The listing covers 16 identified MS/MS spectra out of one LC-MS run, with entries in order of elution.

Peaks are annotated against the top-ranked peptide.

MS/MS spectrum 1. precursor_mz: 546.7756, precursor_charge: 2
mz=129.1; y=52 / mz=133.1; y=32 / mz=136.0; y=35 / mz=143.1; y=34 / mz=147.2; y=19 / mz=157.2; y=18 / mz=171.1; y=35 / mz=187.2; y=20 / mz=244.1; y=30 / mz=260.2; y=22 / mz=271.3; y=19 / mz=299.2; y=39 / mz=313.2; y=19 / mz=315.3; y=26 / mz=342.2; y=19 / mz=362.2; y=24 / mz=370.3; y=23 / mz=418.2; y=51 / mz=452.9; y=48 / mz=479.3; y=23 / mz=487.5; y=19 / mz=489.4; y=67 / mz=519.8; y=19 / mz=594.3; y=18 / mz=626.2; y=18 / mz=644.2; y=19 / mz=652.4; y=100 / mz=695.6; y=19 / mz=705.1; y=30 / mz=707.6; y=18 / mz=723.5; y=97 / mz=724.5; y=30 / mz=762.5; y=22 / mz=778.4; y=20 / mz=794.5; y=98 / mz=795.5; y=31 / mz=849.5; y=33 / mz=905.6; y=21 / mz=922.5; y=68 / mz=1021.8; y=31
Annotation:
- 136.0: Imm-Y
- 143.1: a(2)
- 157.2: y(1)-H2O
- 171.1: b(2)
- 271.3: a(3)
- 299.2: b(3)
- 342.2: a(4)
- 362.2: y(7)²⁺
- 370.3: b(4)
- 418.2: y(4)
- 489.4: y(5)
- 652.4: y(6)
- 723.5: y(7)
- 724.5: y(7) 13C
- 794.5: y(8)
- 795.5: y(8) 13C
- 922.5: y(9)
- 1021.8: y(10)
Possible sequences:
1. AVQAAYAGGER [almost certain, 99%]
Protein's organism: Deinococcus radiodurans; Residues whose order the peaks leave open: G8-R11

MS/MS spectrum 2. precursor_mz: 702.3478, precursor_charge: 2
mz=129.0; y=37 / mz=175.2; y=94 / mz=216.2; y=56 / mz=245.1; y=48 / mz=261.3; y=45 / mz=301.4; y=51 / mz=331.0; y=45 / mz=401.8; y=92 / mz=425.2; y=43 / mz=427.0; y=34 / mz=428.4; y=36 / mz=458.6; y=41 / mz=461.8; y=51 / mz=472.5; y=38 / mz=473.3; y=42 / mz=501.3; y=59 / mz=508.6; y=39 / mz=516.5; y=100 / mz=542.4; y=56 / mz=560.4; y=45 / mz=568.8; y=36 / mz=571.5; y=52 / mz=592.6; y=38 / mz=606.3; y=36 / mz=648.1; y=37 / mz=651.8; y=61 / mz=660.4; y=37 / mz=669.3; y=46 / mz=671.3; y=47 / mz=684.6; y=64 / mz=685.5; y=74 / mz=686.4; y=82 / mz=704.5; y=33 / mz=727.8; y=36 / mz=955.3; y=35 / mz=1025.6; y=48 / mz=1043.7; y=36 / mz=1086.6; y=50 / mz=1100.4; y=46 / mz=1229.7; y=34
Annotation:
- 175.2: y(1)
- 301.4: b(4)
- 331.0: y(2)
- 401.8: y(6)²⁺
- 473.3: b(6)
- 1229.7: b(12)
Possible sequences:
1. SGGVTAEQDDLRR [highly likely, 90%]
Protein's organism: Deinococcus radiodurans; Residues whose order the peaks leave open: S1-V4, T5-A6, Q8-L11

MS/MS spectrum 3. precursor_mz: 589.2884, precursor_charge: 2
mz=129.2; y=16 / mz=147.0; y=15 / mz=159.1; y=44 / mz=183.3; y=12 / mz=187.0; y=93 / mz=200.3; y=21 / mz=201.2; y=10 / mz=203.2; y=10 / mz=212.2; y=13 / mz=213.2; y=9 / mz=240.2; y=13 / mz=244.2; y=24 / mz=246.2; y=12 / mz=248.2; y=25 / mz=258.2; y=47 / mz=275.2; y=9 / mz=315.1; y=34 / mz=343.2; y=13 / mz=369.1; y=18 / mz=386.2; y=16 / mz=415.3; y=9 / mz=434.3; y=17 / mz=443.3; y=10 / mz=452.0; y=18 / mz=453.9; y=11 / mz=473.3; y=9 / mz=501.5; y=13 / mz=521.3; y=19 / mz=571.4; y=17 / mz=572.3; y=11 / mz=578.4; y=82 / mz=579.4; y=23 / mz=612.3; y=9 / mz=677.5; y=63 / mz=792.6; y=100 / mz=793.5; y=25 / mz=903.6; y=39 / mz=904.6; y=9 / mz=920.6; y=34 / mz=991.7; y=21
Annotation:
- 129.2: y(1)-H2O
- 147.0: y(1)
- 159.1: a(2)
- 187.0: b(2)
- 240.2: b(3)-H2O
- 248.2: y(2)
- 258.2: b(3)
- 369.1: b(4)-NH3
- 386.2: b(4)
- 434.3: y(4)
- 473.3: a(5)
- 501.5: b(5)
- 521.3: y(5)
- 578.4: y(6)
- 579.4: y(6) 13C
- 677.5: y(7)
- 792.6: y(8)
- 793.5: y(8) 13C
- 920.6: y(9)
- 991.7: y(10)
Possible sequences:
1. DAAQDVGSSVTK [almost certain, 99%]
Protein's organism: Deinococcus radiodurans; Residues whose order the peaks leave open: D1-A2, S9-V10

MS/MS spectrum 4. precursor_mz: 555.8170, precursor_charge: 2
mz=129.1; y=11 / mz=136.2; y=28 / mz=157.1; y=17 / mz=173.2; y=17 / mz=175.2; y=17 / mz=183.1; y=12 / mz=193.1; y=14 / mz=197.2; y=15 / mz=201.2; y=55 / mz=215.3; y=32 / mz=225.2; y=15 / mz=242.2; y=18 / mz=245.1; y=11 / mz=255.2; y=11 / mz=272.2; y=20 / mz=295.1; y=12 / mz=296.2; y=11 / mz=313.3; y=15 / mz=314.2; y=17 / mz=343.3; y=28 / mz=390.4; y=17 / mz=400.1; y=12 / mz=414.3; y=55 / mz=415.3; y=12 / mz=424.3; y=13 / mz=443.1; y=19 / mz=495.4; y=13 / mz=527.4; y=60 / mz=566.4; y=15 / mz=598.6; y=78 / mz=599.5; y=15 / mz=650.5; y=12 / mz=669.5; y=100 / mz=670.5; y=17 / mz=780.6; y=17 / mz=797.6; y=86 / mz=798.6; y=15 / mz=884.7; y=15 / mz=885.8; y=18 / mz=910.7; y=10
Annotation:
- 157.1: y(1)-H2O
- 173.2: a(2)
- 175.2: y(1)
- 183.1: b(2)-H2O
- 201.2: b(2)
- 255.2: y(2)-NH3
- 272.2: y(2)
- 314.2: b(3)
- 343.3: y(3)
- 414.3: y(4)
- 415.3: y(4) 13C
- 424.3: b(4)-H2O
- 495.4: b(5)-H2O
- 527.4: y(5)
- 566.4: b(6)-H2O
- 598.6: y(6)
- 599.5: y(6) 13C
- 669.5: y(7)
- 670.5: y(7) 13C
- 797.6: y(8)
- 798.6: y(8) 13C
- 910.7: y(9)
Possible sequences:
1. EAIQAAIAAPR [almost certain, 99%]
Protein's organism: Deinococcus radiodurans; Residues whose order the peaks leave open: E1-A2

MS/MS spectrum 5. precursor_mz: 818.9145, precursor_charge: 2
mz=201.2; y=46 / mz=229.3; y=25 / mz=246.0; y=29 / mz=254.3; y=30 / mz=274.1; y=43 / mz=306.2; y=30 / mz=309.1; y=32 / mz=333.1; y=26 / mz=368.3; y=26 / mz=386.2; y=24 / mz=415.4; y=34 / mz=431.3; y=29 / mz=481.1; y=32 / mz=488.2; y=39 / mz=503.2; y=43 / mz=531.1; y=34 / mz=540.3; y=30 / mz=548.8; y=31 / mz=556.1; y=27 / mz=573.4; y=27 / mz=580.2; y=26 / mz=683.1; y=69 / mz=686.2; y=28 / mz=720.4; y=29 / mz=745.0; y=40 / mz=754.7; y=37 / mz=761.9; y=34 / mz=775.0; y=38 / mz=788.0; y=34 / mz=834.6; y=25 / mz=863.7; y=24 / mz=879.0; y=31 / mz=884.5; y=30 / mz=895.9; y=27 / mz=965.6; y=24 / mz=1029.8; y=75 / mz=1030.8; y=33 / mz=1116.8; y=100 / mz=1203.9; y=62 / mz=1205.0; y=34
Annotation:
- 229.3: b(2)-NH3
- 246.0: b(2)
- 333.1: b(3)
- 580.2: a(6)
- 1029.8: y(11)
- 1030.8: y(11) 13C
- 1116.8: y(12)
- 1203.9: y(13)
- 1205.0: y(13) 13C
Possible sequences:
1. MNSTSSPTIAVTAATGK [highly likely, 90%]
Protein's organism: Deinococcus radiodurans; Residues whose order the peaks leave open: M1-N2, P7-K17

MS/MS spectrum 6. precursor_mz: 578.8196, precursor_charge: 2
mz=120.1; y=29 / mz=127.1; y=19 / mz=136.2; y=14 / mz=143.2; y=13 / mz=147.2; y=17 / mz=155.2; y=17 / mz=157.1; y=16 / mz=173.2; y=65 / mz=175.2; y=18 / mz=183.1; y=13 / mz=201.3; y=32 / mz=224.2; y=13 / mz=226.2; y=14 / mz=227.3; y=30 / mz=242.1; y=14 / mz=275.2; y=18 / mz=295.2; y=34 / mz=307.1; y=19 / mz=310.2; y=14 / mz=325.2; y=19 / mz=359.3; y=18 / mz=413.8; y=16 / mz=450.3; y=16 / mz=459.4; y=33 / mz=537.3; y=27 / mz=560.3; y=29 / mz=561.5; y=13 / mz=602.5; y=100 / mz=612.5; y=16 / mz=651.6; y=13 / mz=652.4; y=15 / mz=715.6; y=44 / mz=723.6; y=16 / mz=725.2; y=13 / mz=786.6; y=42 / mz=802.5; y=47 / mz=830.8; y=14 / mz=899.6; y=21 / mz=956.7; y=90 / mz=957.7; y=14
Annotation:
- 173.2: a(2)
- 175.2: y(1)
- 183.1: b(2)-H2O
- 201.3: b(2)
- 359.3: y(3)
- 602.5: y(6)
- 612.5: b(7)
- 715.6: y(7)
- 802.5: y(8)
- 899.6: y(9)
- 956.7: y(10)
- 957.7: y(10) 13C
Possible sequences:
1. SIGPSLGADAIR [almost certain, 99%]
Protein's organism: Deinococcus radiodurans; Residues whose order the peaks leave open: S1-I2, A8-D9, A10-I11

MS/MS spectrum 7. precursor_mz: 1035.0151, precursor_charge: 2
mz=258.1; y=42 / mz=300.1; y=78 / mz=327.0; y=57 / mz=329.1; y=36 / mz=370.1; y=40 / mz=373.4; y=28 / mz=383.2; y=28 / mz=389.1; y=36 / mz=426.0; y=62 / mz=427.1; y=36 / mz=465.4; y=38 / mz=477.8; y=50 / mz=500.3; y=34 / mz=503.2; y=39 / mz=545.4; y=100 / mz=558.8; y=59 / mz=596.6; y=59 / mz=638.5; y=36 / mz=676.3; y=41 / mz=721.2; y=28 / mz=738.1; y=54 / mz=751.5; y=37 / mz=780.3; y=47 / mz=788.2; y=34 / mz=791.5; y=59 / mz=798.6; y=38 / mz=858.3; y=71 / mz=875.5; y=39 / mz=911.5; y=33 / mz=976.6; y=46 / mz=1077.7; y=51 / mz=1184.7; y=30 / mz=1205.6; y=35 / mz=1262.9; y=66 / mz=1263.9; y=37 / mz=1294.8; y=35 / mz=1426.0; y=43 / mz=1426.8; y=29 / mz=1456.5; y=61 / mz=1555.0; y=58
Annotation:
- 545.4: y(5)
- 976.6: y(9)
- 1077.7: y(10)
- 1205.6: y(12)
- 1262.9: y(13)
- 1263.9: y(13) 13C
- 1426.0: y(14)
- 1555.0: y(15)
Possible sequences:
1. VSGTVAEYGGATQMTAPTVTK [highly likely, 90%]
Protein's organism: Deinococcus radiodurans; Residues whose order the peaks leave open: V1-A6, G10-A11, Q13-A16, P17-K21

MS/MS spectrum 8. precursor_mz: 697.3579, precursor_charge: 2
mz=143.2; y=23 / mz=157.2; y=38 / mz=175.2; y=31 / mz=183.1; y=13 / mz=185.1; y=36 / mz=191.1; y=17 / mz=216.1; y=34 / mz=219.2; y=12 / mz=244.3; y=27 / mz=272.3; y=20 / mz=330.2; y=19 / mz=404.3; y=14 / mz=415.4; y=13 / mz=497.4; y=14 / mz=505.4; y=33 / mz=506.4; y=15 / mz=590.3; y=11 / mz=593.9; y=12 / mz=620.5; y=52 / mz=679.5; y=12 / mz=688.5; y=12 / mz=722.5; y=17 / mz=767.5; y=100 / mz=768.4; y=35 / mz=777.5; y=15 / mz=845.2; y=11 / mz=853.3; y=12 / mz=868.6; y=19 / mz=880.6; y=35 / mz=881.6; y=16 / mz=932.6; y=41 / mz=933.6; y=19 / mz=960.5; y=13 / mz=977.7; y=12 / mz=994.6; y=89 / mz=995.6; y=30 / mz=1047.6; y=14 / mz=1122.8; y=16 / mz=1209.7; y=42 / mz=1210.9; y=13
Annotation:
- 157.2: a(2) or y(1)-H2O
- 175.2: y(1)
- 185.1: b(2)
- 244.3: a(3)
- 272.3: b(3)
- 404.3: y(3)
- 497.4: b(5)-NH3
- 505.4: y(4)
- 506.4: y(4) 13C
- 620.5: y(5)
- 688.5: precursor-H2O²⁺
- 767.5: y(6)
- 768.4: y(6) 13C
- 880.6: y(7)
- 881.6: y(7) 13C
- 994.6: y(8)
- 995.6: y(8) 13C
- 1122.8: y(9)
- 1209.7: y(10)
- 1210.9: y(10) 13C
Possible sequences:
1. ALSQNLFDTTQR [almost certain, 99%]
Protein's organism: Deinococcus radiodurans; Residues whose order the peaks leave open: A1-L2, T10-Q11

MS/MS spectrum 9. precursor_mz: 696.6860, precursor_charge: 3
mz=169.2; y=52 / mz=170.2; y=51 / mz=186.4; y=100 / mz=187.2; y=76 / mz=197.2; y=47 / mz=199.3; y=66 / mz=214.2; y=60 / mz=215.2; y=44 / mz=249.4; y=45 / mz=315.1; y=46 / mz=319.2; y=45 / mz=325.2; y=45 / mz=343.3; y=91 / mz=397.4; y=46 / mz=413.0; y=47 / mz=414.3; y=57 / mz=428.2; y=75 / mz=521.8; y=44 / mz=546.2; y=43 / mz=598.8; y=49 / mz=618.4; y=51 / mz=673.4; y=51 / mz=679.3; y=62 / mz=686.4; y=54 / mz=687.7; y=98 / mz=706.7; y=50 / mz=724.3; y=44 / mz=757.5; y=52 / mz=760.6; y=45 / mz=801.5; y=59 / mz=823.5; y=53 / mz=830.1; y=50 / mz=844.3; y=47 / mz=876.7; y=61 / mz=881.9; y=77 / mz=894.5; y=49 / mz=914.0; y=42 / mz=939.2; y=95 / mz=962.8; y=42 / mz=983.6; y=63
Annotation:
- 214.2: b(2)
- 343.3: y(3)
- 414.3: y(4) or b(4)
- 881.9: y(16)²⁺
Possible sequences:
1. VNLSDM(+15.99)HSVFNEALTAPVK [highly likely, 90%]
Protein's organism: Deinococcus radiodurans; Residues whose order the peaks leave open: V1-N2, S4-A16, P17-K19

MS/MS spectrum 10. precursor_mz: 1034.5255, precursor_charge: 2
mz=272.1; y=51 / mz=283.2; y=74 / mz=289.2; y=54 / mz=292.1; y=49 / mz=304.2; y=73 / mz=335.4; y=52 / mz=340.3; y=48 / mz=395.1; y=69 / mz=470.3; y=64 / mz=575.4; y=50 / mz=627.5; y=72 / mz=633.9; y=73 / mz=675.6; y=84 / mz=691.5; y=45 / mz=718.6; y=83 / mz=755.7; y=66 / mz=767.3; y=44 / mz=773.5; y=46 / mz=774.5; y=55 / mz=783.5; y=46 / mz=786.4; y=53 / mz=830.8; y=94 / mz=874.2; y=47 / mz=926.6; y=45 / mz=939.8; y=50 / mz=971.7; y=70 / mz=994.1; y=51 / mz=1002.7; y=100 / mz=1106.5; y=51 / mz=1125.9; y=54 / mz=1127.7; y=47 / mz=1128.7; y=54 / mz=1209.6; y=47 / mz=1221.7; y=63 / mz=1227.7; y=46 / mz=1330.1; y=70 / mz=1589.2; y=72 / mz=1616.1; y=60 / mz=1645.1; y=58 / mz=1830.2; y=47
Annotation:
- 283.2: a(2)
- 304.2: y(2)
- 627.5: y(5)
- 755.7: y(6)
- 939.8: y(8)
- 1330.1: y(12)
- 1645.1: y(15)
Possible sequences:
1. FYLGEEGEGM(+15.99)ALKPLIER [highly likely, 90%]
Protein's organism: Deinococcus radiodurans; Residues whose order the peaks leave open: F1-L3, G4-E6, G7-M10, A11-L12, P14-I16, E17-R18

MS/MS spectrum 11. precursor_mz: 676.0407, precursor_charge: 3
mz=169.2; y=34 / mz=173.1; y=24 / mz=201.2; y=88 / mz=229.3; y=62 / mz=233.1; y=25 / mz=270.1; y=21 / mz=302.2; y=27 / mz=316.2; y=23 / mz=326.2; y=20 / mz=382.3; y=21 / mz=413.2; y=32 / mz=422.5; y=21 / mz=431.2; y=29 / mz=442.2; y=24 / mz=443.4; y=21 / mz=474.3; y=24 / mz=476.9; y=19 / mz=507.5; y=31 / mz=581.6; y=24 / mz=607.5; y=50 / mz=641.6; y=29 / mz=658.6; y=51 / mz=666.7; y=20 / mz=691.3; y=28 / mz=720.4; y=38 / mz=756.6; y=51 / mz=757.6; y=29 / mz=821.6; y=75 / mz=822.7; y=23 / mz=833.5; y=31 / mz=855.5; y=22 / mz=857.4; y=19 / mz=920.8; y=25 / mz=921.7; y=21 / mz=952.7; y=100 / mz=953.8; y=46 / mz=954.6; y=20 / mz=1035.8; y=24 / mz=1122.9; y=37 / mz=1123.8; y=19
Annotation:
- 173.1: y(3)²⁺
- 431.2: b(4)-NH3
- 442.2: y(4)
- 476.9: y(9)²⁺
- 691.3: b(7)
- 756.6: y(7)
- 757.6: y(7) 13C
- 833.5: b(9)
- 855.5: y(8)
- 952.7: y(9)
- 953.8: y(9) 13C
Possible sequences:
1. VANYATAAALGAPVSINPGLR [highly likely, 90%]
Protein's organism: Deinococcus radiodurans; Residues whose order the peaks leave open: V1-A7, L10-A12, S15-N17, G19-R21

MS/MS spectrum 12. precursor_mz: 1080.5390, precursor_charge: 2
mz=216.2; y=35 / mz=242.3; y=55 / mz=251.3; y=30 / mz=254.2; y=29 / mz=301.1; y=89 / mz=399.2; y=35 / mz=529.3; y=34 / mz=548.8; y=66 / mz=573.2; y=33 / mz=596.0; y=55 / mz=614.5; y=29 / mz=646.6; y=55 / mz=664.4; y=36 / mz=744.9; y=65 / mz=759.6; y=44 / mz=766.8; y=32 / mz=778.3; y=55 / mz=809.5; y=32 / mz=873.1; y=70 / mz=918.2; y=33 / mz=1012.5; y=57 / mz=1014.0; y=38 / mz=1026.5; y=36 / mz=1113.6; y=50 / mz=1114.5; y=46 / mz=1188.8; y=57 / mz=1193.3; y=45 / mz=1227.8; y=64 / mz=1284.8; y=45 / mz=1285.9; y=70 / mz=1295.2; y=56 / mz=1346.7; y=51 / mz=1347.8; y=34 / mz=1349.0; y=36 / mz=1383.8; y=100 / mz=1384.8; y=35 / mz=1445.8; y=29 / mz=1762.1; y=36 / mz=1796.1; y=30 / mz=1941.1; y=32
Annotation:
- 301.1: y(3)
- 399.2: b(4)
- 529.3: y(5)
- 614.5: b(6)
- 759.6: b(7)-H2O
- 1012.5: y(9)
- 1113.6: y(10)
- 1227.8: y(11)
- 1284.8: y(12)
- 1383.8: y(13)
- 1384.8: y(13) 13C
- 1445.8: b(14)
- 1762.1: y(16)
Possible sequences:
1. ATIISQYVGNTPEAWNNPGK [almost certain, 99%]
Protein's organism: Deinococcus radiodurans; Residues whose order the peaks leave open: A1-I4, S5-Q6, P12-A14, P18-K20

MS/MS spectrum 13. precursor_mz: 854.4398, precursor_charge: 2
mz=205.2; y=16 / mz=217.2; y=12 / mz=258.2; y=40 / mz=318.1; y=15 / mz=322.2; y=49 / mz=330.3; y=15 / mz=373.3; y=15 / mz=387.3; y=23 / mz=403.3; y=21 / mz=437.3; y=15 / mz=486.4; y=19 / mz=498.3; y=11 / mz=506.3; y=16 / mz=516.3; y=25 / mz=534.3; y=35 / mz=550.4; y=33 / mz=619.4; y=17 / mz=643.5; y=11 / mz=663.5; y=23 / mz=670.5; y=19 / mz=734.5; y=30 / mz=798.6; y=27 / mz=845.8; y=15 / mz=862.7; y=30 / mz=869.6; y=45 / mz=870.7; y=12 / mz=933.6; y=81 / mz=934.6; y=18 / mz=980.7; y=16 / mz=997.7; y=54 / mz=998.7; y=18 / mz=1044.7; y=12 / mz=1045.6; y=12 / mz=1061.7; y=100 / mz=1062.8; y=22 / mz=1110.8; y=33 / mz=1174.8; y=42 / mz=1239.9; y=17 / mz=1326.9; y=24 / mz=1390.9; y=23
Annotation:
- 205.2: b(2)
- 322.2: y(2)
- 387.3: b(4)-H2O
- 437.3: y(3)
- 516.3: b(5)-H2O
- 534.3: b(5)
- 550.4: y(4)
- 619.4: a(6)
- 643.5: y(11)-H2O²⁺
- 663.5: y(5)
- 734.5: y(6)
- 845.8: precursor-H2O²⁺
- 862.7: y(7)
- 933.6: y(8)
- 934.6: y(8) 13C
- 1044.7: y(9)-NH3
- 1045.6: b(10)
- 1061.7: y(9)
- 1062.8: y(9) 13C
- 1174.8: y(10)
- 1390.9: y(12)
Possible sequences:
1. FGLSEIQAQAILDM(+15.99)R [almost certain, 99%]
Protein's organism: Deinococcus radiodurans; Residues whose order the peaks leave open: F1-G2, S4-E5, M14-R15

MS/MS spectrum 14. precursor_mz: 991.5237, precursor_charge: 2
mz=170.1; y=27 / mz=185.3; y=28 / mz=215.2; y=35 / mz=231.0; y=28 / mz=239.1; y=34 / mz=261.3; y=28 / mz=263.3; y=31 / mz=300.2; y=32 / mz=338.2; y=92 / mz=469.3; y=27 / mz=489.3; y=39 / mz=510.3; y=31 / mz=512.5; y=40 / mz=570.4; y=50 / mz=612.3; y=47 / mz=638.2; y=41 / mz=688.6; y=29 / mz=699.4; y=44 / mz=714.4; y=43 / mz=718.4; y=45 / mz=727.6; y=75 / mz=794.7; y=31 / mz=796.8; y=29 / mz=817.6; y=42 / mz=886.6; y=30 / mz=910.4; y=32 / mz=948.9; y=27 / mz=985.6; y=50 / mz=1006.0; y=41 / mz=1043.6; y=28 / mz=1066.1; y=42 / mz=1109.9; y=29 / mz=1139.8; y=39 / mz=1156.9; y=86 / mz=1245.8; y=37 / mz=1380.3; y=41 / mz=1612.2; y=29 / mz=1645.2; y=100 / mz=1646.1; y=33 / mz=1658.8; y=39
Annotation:
- 338.2: b(3)
- 718.4: y(6)
- 727.6: b(6)
- 817.6: y(7)
- 1156.9: y(10)
- 1645.2: y(14)
- 1646.1: y(14) 13C
Possible sequences:
1. SLHPYEVPEIVALPFDR [highly likely, 90%]
Protein's organism: Deinococcus radiodurans; Residues whose order the peaks leave open: S1-H3, P4-E6, P8-I10, A12-R17

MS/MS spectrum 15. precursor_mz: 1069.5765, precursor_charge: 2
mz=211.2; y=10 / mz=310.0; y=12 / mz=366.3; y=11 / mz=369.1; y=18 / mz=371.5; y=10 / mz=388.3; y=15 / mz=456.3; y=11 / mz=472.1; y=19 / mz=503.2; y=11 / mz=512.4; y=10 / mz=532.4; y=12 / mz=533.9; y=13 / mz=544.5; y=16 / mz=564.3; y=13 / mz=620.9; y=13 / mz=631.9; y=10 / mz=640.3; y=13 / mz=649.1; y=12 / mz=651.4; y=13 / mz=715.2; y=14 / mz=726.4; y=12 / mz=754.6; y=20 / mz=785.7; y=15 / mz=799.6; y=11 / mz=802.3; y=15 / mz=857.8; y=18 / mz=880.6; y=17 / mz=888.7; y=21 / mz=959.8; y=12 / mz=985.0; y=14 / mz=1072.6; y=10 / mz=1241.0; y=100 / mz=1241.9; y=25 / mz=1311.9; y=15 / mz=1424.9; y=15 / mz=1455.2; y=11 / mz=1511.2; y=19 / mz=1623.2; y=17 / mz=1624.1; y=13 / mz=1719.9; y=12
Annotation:
- 620.9: y(13)²⁺
- 785.7: b(8)
- 880.6: b(9)-H2O
- 888.7: y(9)
- 959.8: y(10)
- 1241.0: y(13)
- 1241.9: y(13) 13C
- 1455.2: y(15)
- 1623.2: y(17)
- 1624.1: y(17) 13C
Possible sequences:
1. GDLETPATLPALALQSVSGAAR [highly likely, 90%]
Protein's organism: Deinococcus radiodurans; Residues whose order the peaks leave open: G1-T5, P6-A7, P10-L12, L14-R22

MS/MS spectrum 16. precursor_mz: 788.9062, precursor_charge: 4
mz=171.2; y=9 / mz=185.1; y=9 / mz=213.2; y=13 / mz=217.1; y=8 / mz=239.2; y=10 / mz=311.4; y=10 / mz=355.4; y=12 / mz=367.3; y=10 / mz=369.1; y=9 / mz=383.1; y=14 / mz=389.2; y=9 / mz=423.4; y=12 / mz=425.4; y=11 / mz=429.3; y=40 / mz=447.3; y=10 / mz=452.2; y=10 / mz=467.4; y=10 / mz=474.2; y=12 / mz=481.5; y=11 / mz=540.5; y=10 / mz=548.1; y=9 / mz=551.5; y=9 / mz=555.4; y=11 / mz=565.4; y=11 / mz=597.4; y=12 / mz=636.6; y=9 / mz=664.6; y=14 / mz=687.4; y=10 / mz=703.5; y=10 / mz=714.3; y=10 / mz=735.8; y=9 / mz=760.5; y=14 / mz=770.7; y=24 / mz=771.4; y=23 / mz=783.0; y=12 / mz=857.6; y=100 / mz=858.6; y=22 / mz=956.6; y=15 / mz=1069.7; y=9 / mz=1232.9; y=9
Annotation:
- 171.2: b(2)
- 429.3: y(8)²⁺
- 474.2: y(4)
- 636.6: a(7)
- 664.6: b(7)
- 703.5: y(6)
- 760.5: y(7)
- 857.6: y(8)
- 858.6: y(8) 13C
- 956.6: y(9)
- 1069.7: y(10)
- 1232.9: y(11)
Possible sequences:
1. LGIPVIALADTDSDPDVIDYIVPGNDDAIR [highly likely, 90%]
Protein's organism: Deinococcus radiodurans; Residues whose order the peaks leave open: L1-G2, I3-A7, L8-D19, N25-D26, D27-R30

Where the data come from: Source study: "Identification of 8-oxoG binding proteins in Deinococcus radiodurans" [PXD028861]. Sample source (organism): Deinococcus radiodurans R1 = ATCC 13939 = DSM 20539. The sample: strain: R1 (ATCC 13939); material: whole-cell lysate; genotype: wild type; treatment: 8-oxoG-modified RNA bait; medium: TGY; time: harvested at OD600 0.8; extract: RNA affinity pull-down eluate. Proteins were digested with trypsin. The experiment used HCD for fragmentation. The fragment scans are low resolution (about ±0.5 m/z).